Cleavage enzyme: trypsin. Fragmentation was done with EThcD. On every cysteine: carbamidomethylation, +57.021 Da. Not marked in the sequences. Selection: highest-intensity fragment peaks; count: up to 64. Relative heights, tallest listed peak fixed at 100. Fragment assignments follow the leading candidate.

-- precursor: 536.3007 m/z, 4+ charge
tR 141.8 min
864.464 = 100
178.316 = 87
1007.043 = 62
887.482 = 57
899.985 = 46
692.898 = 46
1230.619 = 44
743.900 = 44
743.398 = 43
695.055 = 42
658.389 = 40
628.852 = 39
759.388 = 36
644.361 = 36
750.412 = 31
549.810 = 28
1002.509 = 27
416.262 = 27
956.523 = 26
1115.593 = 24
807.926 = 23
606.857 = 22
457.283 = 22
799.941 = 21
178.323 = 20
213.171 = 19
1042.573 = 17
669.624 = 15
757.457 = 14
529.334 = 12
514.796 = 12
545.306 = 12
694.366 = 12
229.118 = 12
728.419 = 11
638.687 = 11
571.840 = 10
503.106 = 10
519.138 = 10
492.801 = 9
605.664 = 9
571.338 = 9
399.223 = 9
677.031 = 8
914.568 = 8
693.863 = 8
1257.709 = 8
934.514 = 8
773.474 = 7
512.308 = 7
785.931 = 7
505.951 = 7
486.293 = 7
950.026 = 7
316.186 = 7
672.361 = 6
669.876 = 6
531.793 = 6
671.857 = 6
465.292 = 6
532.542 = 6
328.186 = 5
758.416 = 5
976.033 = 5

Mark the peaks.
- 229.12: b(2)
- 328.19: b(3)
- 399.22: b(4)
- 416.26: z(4)
- 457.28: z(8)^2
- 465.29: y(8)^2
- 505.95: y(13)^3
- 512.31: b(5)
- 514.80: z(9)^2
- 529.33: c(5)
- 531.79: precursor-18^4
- 545.31: z(5)
- 571.34: z(10)^2
- 571.84: z(10)^2 iso1
- 605.66: y(16)^3
- 628.85: z(11)^2
- 638.69: y(17)^3
- 644.36: c(6)
- 658.39: z(6)
- 677.03: y(18)^3
- 692.90: z(12)^2
- 693.86: c(12)^2
- 694.37: c(12)^2 iso1
- 743.40: c(13)^2
- 743.90: c(13)^2 iso1
- 750.41: z(13)^2
- 757.46: z(7)
- 758.42: y(13)^2
- 759.39: c(7)
- 773.47: y(7)
- 799.94: c(14)^2
- 807.93: z(14)^2
- 864.46: c(15)^2
- 887.48: c(8)
- 899.99: c(16)^2
- 914.57: z(8)+1
- 956.52: c(17)^2
- 1002.51: c(9)
- 1007.04: c(18)^2
- 1115.59: c(10)
- 1230.62: c(11)
- 1257.71: z(11)+1

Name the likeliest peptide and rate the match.
#1 IDVAIDDKDLDRVIEAITK [0.90]